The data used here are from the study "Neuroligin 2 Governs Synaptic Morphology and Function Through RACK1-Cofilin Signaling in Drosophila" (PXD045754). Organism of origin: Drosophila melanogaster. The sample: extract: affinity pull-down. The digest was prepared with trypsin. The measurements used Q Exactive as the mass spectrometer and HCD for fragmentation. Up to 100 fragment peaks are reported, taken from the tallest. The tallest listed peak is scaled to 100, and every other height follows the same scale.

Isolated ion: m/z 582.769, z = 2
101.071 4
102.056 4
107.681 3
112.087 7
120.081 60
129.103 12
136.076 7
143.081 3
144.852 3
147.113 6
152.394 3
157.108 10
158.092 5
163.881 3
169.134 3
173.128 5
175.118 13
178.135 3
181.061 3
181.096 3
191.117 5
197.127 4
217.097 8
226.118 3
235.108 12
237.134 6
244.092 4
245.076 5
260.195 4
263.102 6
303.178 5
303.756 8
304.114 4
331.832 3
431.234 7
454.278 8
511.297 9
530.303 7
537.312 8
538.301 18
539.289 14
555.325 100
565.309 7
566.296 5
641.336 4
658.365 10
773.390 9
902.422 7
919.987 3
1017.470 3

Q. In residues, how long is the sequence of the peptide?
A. 9 residues in total.

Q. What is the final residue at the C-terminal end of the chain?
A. R (arginine).

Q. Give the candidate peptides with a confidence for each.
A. FDEDQVQQR
Match probability: 99%
Close rivals: none found

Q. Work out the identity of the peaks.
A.
175.118  y1
303.178  y2
431.234  y3
530.303  y4
658.365  y5
773.390  y6
902.422  y7
1017.470  y8
263.102  b2
157.108  y1-H2O
158.092  y1-NH3
641.336  y5-NH3
235.108  a2
101.071  immonium Q
102.056  immonium E
112.087  immonium R-NH3
120.081  immonium F

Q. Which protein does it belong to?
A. Probable cytochrome P450 6a20 (Cyp6a20, Q9V773), residues 422 to 430.

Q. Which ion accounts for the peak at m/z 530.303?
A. mz=530.303; ion=y4; description=the last 4 residues (VQQR), charge 1+